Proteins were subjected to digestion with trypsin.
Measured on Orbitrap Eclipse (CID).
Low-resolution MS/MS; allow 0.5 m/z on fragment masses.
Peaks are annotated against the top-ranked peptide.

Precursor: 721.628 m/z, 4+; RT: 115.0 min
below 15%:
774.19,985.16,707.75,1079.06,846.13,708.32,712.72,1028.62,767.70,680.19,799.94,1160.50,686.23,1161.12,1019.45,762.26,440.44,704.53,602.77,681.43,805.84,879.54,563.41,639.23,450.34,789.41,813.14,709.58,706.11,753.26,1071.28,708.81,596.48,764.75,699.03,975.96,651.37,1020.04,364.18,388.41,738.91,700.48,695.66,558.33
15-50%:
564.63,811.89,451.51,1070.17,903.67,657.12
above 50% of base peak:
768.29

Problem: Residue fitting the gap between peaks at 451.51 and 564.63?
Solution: Taking the difference yields 113.12, in agreement with leucine or isoleucine (L/I), residue mass 113.08.

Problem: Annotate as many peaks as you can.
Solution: 564.63 = y2, 451.51 = y1, 1070.17 = b17-H2O^2, 903.67 = b14^2, 985.16 = b15^2, 1079.06 = b17^2 or y6, 846.13 = b13^2, 712.72 = y16^3, 1028.62 = b16^2, 762.26 = y10^2, 704.53 = y9^2

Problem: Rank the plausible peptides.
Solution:
1. [TMTpro]-SLEDFAHSGIDTIDYSTYLK[TMTpro] [99%]

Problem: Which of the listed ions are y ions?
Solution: y1, y2, y9, y10 and y16.

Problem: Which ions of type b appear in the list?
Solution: b13, b14, b15 and b16.

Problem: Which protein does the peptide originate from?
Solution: Prominin-1 (Prom1, O54990), residues 619 to 638.